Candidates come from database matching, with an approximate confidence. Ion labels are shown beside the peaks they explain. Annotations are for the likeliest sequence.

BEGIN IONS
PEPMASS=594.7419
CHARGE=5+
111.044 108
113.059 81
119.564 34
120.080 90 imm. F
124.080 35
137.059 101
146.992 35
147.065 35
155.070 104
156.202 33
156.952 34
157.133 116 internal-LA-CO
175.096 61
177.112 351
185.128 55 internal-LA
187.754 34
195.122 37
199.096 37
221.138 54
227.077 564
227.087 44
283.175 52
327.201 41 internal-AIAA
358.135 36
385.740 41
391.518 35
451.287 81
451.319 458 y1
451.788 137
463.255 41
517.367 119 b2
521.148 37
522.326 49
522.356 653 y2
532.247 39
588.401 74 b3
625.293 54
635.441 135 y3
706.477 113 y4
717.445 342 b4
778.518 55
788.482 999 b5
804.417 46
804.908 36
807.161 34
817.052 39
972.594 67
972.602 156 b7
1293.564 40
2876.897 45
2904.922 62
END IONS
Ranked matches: {"(tmtpro)-VLAEAIAASSGFSIAGGGDTLAAIAK(tmtpro)": "90%"}
Chemical formula: C120[13C]14H223N29[15N]4O41 | Precursor error: +0.0 ppm | Explained intensity: 54% | Bond coverage: 9 of 25 | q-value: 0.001

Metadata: The peptides come from proteins digested with trypsin. Mass spectrometer used: Orbitrap Exploris 480. Where isotope peaks gave a fragment's charge, it was converted to its singly charged m/z.